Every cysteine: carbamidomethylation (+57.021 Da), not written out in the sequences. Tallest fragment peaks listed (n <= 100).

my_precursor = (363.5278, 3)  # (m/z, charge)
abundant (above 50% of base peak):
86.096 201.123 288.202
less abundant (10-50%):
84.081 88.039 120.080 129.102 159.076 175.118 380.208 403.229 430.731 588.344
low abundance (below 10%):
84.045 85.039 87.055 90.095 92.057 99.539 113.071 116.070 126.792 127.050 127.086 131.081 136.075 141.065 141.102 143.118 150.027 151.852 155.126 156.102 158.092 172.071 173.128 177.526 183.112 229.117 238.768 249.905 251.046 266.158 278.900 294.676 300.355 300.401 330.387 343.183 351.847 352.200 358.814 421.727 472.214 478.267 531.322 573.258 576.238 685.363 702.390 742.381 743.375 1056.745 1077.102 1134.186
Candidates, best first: {"DLTGNGKDLR": "near certain"}
Modified residues: none
Elemental formula: C44H77N15O17
Intensity explained: 72%
Backbone bonds with an ion: 8 of 9
From protein: MHC class I polypeptide-related sequence A (MICA, Q29983)
Location: 88-97
Taxon: Homo sapiens
Observed mass: 1087.562 Da
Order not shown by the fragments: D1-L2
Annotation: 84.08 is imm K-17, 86.10 is imm L/I, 87.06 is imm N, 88.04 is a1, 131.08 is internal TG-28, 141.07 is internal TG-18, 158.09 is y1-17, 159.08 is internal TG, 172.07 is internal GN, 175.12 is y1, 201.12 is a2, 229.12 is b2, 288.20 is y2, 294.68 is y5^2, 343.18 is y6-17^2, 380.21 is y7^2, 403.23 is y3, 421.73 is y8-18^2, 430.73 is y8^2, 478.27 is y9-18^2, 531.32 is y4, 588.34 is y5, 685.36 is y6-17, 702.39 is y6, 742.38 is y7-17

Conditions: Sample: Homo sapiens. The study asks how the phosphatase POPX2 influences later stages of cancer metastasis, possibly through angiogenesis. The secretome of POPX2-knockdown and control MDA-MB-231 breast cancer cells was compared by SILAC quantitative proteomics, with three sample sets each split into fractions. Experimental condition: strain: MDA-MB-231; material: conditioned medium (secretome); method: SILAC, Q Exactive. The proteins were cleaved with trypsin. The peptide ions were fragmented by HCD.